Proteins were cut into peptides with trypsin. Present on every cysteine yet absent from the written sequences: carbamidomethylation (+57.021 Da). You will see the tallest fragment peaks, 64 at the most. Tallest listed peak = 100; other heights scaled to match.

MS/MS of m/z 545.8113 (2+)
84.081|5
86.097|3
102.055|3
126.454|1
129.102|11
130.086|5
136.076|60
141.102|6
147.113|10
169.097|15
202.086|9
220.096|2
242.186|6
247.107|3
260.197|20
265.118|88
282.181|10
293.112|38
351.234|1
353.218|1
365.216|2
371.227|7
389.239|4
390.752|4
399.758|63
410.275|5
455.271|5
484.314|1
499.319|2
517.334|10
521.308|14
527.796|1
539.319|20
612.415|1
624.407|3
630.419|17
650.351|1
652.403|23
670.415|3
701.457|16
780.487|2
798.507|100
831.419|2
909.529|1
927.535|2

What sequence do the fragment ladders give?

Precursor record: m/z 545.8113 | charge 2+ | neutral mass 1089.608 Da.

From the C-terminus, the y series, with water plus one proton (19.018) as its origin:
y1 147.113: +128.095 = K
y2 260.197: +113.084 = L/I
y3 389.239: +129.042 = E
y4 517.334: +128.095 = K
y5 630.419: +113.085 = L/I
y6 701.457: +71.038 = A
y7 798.507: +97.050 = P
From the last y ion to the whole peptide (MH+): 292.11 = possibly E + Y (order not shown)

b ladder, starting at 1.007 for a proton, read from the N-terminus:
b2 293.112: +292.105 = possibly E + Y (order not shown)
b 831.419: +538.307 = unidentified residues
From the final b ion to the full peptide (MH+, water subtracted): 241.19 = possibly K + L/I (order not shown)

Partial sequence: [gap 292.105]PALKELK. Mass does not tell L from I, so L stands for either.

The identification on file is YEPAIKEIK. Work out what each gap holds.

Gap 292.105 -> YE (292.106)
Calculated mass 1089.607 Da; observed 1089.608 Da.

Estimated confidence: 99%
Peak identities: 147.113 = y1 | 260.197 = y2 | 389.239 = y3 | 517.334 = y4 | 630.419 = y5 | 701.457 = y6 | 351.234 = y6 2+ | 798.507 = y7 | 399.758 = y7 2+ | 293.112 = b2 | 831.419 = b7 | 129.102 = y1-H2O | 130.086 = y1-NH3 | 242.186 = y2-H2O | 371.227 = y3-H2O | 499.319 = y4-H2O | 612.415 = y5-H2O | 780.487 = y7-H2O | 390.752 = y7-H2O 2+ | 909.529 = y8-H2O | 455.271 = y8-H2O 2+ | 265.118 = a2 | 141.102 = internal PA-CO | 169.097 = internal PA | 282.181 = internal PAI | 410.275 = internal PAIK | 484.314 = internal IKEI | 539.319 = internal PAIKE | 652.403 = internal PAIKEI | 84.081 = Imm-K-NH3 | 86.097 = Imm-L/I | 102.055 = Imm-E | 136.076 = Imm-Y